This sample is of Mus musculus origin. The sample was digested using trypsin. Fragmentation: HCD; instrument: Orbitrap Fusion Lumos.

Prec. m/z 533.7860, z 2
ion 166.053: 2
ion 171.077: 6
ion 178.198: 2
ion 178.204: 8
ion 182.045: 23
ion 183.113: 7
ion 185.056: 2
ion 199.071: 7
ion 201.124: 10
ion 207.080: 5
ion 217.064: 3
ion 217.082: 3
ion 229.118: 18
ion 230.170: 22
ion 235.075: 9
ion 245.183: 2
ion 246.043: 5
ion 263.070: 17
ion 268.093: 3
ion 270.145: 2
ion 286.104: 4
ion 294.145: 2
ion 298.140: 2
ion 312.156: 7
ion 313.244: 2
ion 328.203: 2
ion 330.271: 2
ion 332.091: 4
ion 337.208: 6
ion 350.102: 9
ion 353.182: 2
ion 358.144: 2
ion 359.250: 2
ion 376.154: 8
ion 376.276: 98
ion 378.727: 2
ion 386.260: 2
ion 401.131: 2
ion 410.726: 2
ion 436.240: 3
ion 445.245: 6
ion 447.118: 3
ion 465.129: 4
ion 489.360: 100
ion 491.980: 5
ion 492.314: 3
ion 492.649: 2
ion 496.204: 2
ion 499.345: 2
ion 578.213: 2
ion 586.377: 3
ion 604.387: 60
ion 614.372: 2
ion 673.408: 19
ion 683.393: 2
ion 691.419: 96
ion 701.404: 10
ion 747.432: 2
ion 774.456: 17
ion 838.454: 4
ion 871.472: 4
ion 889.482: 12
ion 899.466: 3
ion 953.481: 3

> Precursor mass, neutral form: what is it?
Evaluating 2 × (m/z − 1.00728) gives 1065.557 Da.

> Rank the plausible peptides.
LDM[Oxidation]SDLK[TMT6plex] [99%]

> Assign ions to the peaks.
489.360 y2+, 376.276 y1+, 691.419 y4+, 604.387 y3+, 230.170 tag ion, 673.408 y4-H2O+, 229.118 b2+, 263.070 internal DM[Oxidation], 774.456 y5-CH4SO+, 889.482 y6-CH4SO+, 201.124 a2+, 235.075 internal M[Oxidation]S, 350.102 internal DM[Oxidation]S, 376.154 b3+, 312.156 b3-CH4SO+, 337.208 y4-H2O++, 207.080 internal M[Oxidation]S-CO, 465.129 internal DM[Oxidation]SD, 332.091 internal DM[Oxidation]S-H2O, 838.454 y5+, 586.377 y3-H2O+, 953.481 y6+, 217.064 internal M[Oxidation]S-H2O, 410.726 y5-H2O++, 358.144 b3-H2O+, 359.250 y1-NH3+, 578.213 b5+